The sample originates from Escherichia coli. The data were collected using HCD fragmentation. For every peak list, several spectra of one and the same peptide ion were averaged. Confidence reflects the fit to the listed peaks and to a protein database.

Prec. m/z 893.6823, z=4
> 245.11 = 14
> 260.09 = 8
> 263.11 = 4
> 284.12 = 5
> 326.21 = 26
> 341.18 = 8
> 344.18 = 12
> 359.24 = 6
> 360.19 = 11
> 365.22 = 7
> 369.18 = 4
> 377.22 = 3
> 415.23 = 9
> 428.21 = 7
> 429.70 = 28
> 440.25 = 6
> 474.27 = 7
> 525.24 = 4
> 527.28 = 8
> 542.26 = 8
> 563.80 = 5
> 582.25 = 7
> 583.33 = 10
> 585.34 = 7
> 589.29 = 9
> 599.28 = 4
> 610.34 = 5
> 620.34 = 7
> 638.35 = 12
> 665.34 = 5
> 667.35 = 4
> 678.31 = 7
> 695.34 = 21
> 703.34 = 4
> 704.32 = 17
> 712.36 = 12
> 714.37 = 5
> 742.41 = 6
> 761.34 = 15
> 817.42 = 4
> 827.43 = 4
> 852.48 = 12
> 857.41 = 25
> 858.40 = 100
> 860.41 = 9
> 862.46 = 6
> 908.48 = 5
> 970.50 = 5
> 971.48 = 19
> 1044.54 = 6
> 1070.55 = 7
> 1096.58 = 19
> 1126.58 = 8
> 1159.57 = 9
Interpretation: EANNLGIPVFAIVDTN(deam)SDPDGVDFVIPGN(deam)DDAIR
P(correct): 0.90
Modified residues: deamidation on N16 and deamidation on N29
Molecular formula: C156H239N39O57
Share of listed intensity explained: 50%
Protein: Small ribosomal subunit protein uS2 (rpsB, P0A7V0)
Protein positions: 175-208
Protein's organism: Escherichia coli
Order not fixed by the main ion series: E1-L5, P8-V9, F10-A11, I12-F24, A32-R34
Peak assignments: {"858.40": "y8", "429.70": "y8^2", "695.34": "b7-17", "971.48": "y9", "704.32": "y6", "761.34": "y7", "712.36": "b7", "589.29": "y5", "415.23": "internal-PVFA", "542.26": "b5", "1126.58": "b11", "474.27": "y4", "1070.55": "y10", "582.25": "b6-17", "359.24": "y3", "908.48": "b9", "525.24": "b5-17", "369.18": "internal-PDGV", "263.11": "internal-DF", "599.28": "b6"}